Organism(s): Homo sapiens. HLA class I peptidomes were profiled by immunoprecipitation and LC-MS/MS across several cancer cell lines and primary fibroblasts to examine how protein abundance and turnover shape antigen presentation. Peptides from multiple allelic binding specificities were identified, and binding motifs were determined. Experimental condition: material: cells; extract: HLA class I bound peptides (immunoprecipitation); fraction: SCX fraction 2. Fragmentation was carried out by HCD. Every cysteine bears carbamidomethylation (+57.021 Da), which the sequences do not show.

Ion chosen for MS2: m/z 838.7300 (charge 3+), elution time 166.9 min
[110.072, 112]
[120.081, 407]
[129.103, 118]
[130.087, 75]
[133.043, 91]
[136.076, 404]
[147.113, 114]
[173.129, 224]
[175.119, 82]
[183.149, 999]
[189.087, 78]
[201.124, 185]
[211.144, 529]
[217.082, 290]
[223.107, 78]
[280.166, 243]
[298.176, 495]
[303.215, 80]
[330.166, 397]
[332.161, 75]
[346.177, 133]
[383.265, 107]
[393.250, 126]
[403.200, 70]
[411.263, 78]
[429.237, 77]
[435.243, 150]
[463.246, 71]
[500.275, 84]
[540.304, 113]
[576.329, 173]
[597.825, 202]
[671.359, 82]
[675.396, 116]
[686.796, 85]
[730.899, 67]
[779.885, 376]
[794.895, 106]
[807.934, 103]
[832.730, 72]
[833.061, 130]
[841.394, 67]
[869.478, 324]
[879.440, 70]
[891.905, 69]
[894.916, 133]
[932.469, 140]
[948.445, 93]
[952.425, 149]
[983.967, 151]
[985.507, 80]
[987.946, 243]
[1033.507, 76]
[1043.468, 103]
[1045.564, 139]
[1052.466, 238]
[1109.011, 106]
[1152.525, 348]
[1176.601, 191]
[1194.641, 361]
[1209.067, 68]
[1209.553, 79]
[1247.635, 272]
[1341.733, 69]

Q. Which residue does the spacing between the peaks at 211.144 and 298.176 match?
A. Gap 87.032: serine (S), residue mass 87.032.

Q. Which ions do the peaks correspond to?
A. 147.113: y1, 303.215: y2, 463.246: y3, 576.329: y4, 675.396: y5, 869.478: y7, 435.243: y7++, 1194.641: y10, 597.825: y10++, 671.359: y11++, 779.885: y13++, 894.916: y15++, 952.425: y16++, 987.946: y17++, 1052.466: y18++, 1109.011: y19++, 1152.525: y20++, 1209.067: y21++, 211.144: b2, 298.176: b3, 411.263: b4, 540.304: b5, 841.394: b8, 129.103: y1-H2O, 130.087: y1-NH3, 1043.468: y18-H2O++, 280.166: b3-H2O, 393.250: b4-H2O, 183.149: a2, 383.265: a4, 832.730: parent-H2O+++, 833.061: parent-NH3+++, 173.129: LS-CO internal, 201.124: LS internal, 330.166: SIE internal, 110.072: imm H, 120.081: imm F, 133.043: imm C(cam)

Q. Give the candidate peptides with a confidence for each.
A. PLSIEADDN[+0.9840]GCFPLDGHVLCRK
Assignment confidence: confident, 99%

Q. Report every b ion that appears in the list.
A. b2, b3, b4, b5 and b8.

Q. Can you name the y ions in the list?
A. y1, y2, y3, y4, y5, y7, y10, y11, y13, y15, y16, y17, y18, y19, y20 and y21.

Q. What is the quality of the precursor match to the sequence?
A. The deviation from the calculated m/z of 838.7299 is +0.1 ppm.